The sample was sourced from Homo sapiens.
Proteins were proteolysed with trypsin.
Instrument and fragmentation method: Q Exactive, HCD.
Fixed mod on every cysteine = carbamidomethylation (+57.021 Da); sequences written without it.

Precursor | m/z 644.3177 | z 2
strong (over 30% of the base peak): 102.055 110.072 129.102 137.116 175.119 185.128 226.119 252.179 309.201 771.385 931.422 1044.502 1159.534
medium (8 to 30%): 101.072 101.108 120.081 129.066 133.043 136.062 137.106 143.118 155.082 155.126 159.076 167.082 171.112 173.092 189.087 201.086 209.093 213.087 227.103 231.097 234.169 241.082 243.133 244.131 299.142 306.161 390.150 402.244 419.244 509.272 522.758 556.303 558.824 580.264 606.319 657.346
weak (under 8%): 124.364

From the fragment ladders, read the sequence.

Taking the precursor at m/z 644.3177 with its charge of 2+, we get a neutral mass of 1286.621 Da.

The y-ion series, read from the C-terminus, with a start of 19.018 (water plus a proton):
y1 175.119: +156.101 = R
y2 306.161: +131.042 = M
y3 419.244: +113.083 = L/I
y4 556.303: +137.059 = H
y5 657.346: +101.043 = T
y6 771.385: +114.039 = N
y7 931.422: +160.037 = C(+57.02)
y8 1044.502: +113.080 = L/I
y9 1159.534: +115.032 = D
Last y -> MH+ (whole peptide): 128.09 = K

The matched peptide reads KDLCNTHLMR and has a calculated mass of 1286.622 Da. These steps cannot tell L from I.

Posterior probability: 99%
Peak labels: 175.119 is y1; 306.161 is y2; 419.244 is y3; 556.303 is y4; 657.346 is y5; 771.385 is y6; 931.422 is y7; 1044.502 is y8; 522.758 is y8 2+; 1159.534 is y9; 580.264 is y9 2+; 244.131 is b2; 226.119 is b2-H2O; 227.103 is b2-NH3; 101.108 is a1; 110.072 is imm H; 133.043 is imm C(cam)